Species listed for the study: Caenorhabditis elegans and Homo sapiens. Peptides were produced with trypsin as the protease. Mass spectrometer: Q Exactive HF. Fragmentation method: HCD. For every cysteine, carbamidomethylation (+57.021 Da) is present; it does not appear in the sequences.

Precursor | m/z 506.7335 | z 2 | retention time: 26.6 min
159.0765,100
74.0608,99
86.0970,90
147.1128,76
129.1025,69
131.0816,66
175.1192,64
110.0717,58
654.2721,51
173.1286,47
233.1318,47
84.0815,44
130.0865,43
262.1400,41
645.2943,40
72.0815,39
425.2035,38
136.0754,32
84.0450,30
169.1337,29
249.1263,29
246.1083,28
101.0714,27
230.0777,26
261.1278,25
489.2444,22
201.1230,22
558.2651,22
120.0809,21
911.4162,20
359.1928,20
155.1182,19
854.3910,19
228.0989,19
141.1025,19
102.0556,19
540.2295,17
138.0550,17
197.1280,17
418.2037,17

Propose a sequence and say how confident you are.
TGSINDYDK (99%)

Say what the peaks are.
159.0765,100 b2
74.0608,99 a1
86.0970,90 immonium L/I
147.1128,76 y1
129.1025,69 y1-H2O
131.0816,66 a2
175.1192,64 ?
110.0717,58 ?
654.2721,51 y5
173.1286,47 internal SI-CO
233.1318,47 ?
84.0815,44 immonium K-NH3
130.0865,43 y1-NH3
262.1400,41 y2
645.2943,40 ?
72.0815,39 ?
425.2035,38 y3
136.0754,32 immonium Y
84.0450,30 ?
169.1337,29 ?
249.1263,29 ?
246.1083,28 b3
101.0714,27 ?
230.0777,26 internal ND
261.1278,25 ?
489.2444,22 ?
201.1230,22 internal SI
558.2651,22 ?
120.0809,21 ?
911.4162,20 y8
359.1928,20 b4
155.1182,19 ?
854.3910,19 y7
228.0989,19 b3-H2O
141.1025,19 ?
102.0556,19 ?
540.2295,17 y4
138.0550,17 ?
197.1280,17 ?
418.2037,17 ?